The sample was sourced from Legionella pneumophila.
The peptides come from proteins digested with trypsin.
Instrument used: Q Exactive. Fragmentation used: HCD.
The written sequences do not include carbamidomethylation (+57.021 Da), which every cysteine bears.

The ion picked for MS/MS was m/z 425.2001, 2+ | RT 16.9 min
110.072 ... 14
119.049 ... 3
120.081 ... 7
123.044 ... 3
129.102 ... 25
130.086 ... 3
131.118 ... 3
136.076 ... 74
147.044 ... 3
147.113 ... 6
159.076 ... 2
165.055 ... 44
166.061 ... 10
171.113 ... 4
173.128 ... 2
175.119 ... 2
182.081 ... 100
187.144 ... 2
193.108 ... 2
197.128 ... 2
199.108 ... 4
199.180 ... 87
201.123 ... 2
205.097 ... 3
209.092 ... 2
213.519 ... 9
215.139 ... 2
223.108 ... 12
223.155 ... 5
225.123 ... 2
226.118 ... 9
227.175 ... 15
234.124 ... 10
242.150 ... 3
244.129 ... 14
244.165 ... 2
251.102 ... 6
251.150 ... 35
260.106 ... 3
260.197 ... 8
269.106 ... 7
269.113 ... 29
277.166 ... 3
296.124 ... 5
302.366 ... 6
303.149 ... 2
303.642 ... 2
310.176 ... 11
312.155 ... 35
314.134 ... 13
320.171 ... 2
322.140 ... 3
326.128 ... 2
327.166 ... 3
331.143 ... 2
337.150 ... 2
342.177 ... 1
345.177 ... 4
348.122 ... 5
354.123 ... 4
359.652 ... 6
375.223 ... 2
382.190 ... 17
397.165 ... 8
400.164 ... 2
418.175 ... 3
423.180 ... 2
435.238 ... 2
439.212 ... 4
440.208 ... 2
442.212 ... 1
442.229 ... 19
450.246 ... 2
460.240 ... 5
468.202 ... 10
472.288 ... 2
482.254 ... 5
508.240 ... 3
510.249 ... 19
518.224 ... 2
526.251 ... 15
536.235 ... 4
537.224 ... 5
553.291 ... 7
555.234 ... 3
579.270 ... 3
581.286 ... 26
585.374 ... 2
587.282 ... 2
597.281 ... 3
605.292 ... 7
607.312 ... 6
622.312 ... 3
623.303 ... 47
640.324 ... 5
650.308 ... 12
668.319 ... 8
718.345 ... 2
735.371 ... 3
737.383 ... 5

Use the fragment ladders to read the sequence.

With m/z 425.2001 and charge 2+, the precursor has a neutral mass of 848.386 Da.

With a proton (1.007) as the starting point, the b ladder from the N-terminus reads:
b2 251.150: +250.143 = a gap (could be H + L/I, in either order)
b3 382.190: +131.040 = M
b4 439.212: +57.022 = G
b5 510.249: +71.037 = A
b6 581.286: +71.037 = A
b7 668.319: +87.033 = S
Step from the final b ion to the whole peptide (MH+ - H2O): 163.06 = Y

The steps fix [250.143]MGAASY, where a mass stands for residues that they leave open.

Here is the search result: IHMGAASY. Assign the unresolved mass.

The gap of 250.143 is IH, calculated 250.143.
Peptide mass: 848.385 Da (calculated).

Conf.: almost certain
Ion assignments: 110.07: immonium H | 136.08: immonium Y | 182.08: y1 | 223.16: a2 | 251.10: y2-H2O | 251.15: b2 | 260.11: internal MGA | 269.11: y2 | 322.14: y3-H2O | 326.13: internal HMG | 331.14: internal MGAA | 359.65: y7-H2O 2+ | 382.19: b3 | 397.17: internal HMGA | 439.21: b4 | 482.25: a5 | 510.25: b5 | 553.29: a6 | 581.29: b6 | 640.32: a7 | 650.31: b7-H2O | 668.32: b7